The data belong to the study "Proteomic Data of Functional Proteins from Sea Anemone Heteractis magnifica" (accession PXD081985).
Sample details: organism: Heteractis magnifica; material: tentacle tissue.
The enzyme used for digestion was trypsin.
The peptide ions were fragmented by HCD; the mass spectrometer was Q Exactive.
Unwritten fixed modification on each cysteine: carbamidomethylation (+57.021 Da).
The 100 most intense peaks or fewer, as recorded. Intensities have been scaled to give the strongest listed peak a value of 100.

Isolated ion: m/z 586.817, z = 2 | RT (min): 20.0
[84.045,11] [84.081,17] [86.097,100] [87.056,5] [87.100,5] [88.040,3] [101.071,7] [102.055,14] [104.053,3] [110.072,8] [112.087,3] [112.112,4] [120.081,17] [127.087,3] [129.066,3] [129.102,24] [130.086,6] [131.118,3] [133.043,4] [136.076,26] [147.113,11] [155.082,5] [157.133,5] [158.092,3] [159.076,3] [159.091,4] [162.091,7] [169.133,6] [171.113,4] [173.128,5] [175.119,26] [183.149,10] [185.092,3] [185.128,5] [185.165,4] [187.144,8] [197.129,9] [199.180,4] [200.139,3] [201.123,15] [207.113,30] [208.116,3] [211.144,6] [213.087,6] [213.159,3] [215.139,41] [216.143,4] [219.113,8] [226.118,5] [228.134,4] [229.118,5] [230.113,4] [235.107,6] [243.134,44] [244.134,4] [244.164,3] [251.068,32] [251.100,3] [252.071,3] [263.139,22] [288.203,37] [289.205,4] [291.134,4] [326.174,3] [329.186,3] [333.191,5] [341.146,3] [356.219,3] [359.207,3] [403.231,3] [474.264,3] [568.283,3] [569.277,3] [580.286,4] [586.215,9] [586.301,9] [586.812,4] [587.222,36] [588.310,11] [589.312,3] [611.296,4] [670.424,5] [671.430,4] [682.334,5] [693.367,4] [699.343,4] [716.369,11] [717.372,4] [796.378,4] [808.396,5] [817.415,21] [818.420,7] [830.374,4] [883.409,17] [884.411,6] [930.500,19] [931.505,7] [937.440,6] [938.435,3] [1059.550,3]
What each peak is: immonium E-H2O at 84.045; immonium L/I at 86.097; immonium N at 87.056; immonium L/I isotope at 87.100; immonium D at 88.040; immonium Q at 101.071; immonium E at 102.055; immonium R-NH3 at 112.087; y1-NH3 at 158.092; y1 at 175.119; a2 at 215.139; a2 isotope at 216.143; b2 at 243.134; y2 at 288.203; y2 isotope at 289.205; b3 at 356.219; y3 at 403.231; y4 at 474.264; b6-NH3 at 682.334; y6-NH3 at 699.343; y6 at 716.369; y6 isotope at 717.372; y7 at 817.415; y7 isotope at 818.420; y8 at 930.500; y8 isotope at 931.505; y9 at 1059.550
Candidates:
  LELTQNADLR (very high, 99%)
Modifications: none | Elemental formula: C49H85N15O18 | Bond coverage: 8 of 9